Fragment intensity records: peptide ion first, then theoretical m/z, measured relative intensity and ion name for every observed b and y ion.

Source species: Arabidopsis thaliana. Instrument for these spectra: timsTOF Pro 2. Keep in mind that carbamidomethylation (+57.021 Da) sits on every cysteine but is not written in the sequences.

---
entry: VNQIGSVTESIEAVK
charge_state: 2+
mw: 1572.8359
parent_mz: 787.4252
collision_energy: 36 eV
mz: [342.177, 455.261, 599.315, 646.377, 698.383, 775.420, 876.467, 975.536, 1062.568, 1119.589, 1232.673]
int: [100, 32, 58, 80, 74, 9, 51, 47, 63, 70, 49]
ann: ["b3", "b4", "b6", "y6", "b7", "y7", "y8", "y9", "y10", "y11", "y12"]

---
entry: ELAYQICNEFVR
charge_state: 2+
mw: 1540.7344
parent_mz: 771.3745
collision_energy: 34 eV
mz: [274.187, 314.171, 421.256, 477.234, 550.298, 605.293, 664.341, 718.377, 824.372, 937.456, 1065.515, 1121.493, 1228.578, 1299.615, 1367.630]
int: [14, 100, 32, 45, 48, 34, 18, 36, 38, 59, 3, 6, 33, 16, 12]
ann: ["y2", "b3", "y3", "b4", "y4", "b5", "y5", "b6", "y6", "y7", "y8", "b9", "y9", "y10", "b11"]

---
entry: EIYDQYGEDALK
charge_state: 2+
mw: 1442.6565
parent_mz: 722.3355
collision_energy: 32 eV
mz: [446.261, 632.325, 649.283, 795.388, 812.346, 923.447, 1038.474, 1201.537]
int: [84, 75, 80, 50, 100, 45, 44, 39]
ann: ["y4", "y6", "b5", "y7", "b6", "y8", "y9", "y10"]

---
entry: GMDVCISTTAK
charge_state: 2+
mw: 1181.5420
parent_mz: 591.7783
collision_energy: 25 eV
mz: [403.165, 507.277, 563.195, 620.361, 780.392, 864.359, 879.460, 994.487]
int: [94, 91, 42, 46, 100, 53, 18, 48]
ann: ["b4", "y5", "b5", "y6", "y7", "b8", "y8", "y9"]

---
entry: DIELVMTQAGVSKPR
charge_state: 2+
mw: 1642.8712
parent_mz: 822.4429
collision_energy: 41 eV
mz: [358.161, 400.267, 471.245, 487.299, 570.313, 643.389, 701.354, 714.426, 802.401, 842.484, 943.532, 1001.497, 1074.572, 1173.641]
int: [100, 91, 76, 51, 88, 57, 88, 38, 23, 59, 81, 53, 47, 41]
ann: ["b3", "y3", "b4", "y4", "b5", "y6", "b6", "y7", "b7", "y8", "y9", "b9", "y10", "y11"]

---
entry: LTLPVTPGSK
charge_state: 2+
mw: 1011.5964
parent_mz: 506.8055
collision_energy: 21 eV
mz: [215.139, 388.219, 489.267, 588.335, 685.388, 798.472, 899.520]
int: [78, 65, 100, 91, 77, 46, 50]
ann: ["b2", "y4", "y5", "y6", "y7", "y8", "y9"]

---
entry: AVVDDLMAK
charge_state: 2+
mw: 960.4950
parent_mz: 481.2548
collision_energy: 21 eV
mz: [577.301, 613.319, 692.328, 791.397, 890.465]
int: [41, 82, 78, 100, 34]
ann: ["y5", "b6", "y6", "y7", "y8"]